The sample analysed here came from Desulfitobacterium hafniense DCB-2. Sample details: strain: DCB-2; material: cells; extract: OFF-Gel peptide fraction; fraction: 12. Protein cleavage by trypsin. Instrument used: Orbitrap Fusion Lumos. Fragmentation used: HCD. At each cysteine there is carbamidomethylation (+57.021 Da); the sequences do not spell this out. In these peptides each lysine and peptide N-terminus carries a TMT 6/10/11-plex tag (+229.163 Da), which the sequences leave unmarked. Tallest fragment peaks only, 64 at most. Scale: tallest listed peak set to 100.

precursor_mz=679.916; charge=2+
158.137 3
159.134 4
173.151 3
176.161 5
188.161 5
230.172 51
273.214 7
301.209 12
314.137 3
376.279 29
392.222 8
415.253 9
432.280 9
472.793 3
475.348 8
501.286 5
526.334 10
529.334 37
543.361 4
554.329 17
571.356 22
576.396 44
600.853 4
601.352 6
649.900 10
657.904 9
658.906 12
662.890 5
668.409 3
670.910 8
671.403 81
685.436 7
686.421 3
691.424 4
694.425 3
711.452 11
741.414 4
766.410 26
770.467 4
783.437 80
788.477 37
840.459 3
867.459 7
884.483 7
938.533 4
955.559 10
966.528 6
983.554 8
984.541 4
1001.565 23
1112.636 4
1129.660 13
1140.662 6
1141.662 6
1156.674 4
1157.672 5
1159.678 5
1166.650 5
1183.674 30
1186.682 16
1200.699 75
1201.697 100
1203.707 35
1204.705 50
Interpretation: ANRPDTVK (confident)
Mods: only the fixed ones
Monoisotopic mass: 1357.8083 Da
Share of listed intensity explained: 48%
Backbone bonds with an ion: 7 of 7
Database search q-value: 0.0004
Protein match: GatB/YqeY domain-containing protein (Dhaf_4291, B8FUM6)
Explained peaks: [(376.279, "y1"), (475.348, "y2"), (576.396, "y3"), (691.424, "y4"), (788.477, "y5"), (472.793, "y6^2"), (301.209, "b1"), (415.253, "b2"), (571.356, "b3"), (668.409, "b4"), (783.437, "b5"), (392.222, "b5^2"), (884.483, "b6"), (983.554, "b7"), (770.467, "y5-H2O"), (554.329, "b3-NH3"), (766.410, "b5-NH3"), (867.459, "b6-NH3"), (966.528, "b7-NH3"), (273.214, "a1"), (543.361, "a3"), (955.559, "a7"), (670.910, "precursor-H2O^2"), (671.403, "precursor-NH3^2"), (314.137, "internal PDT"), (230.172, "whole tag")]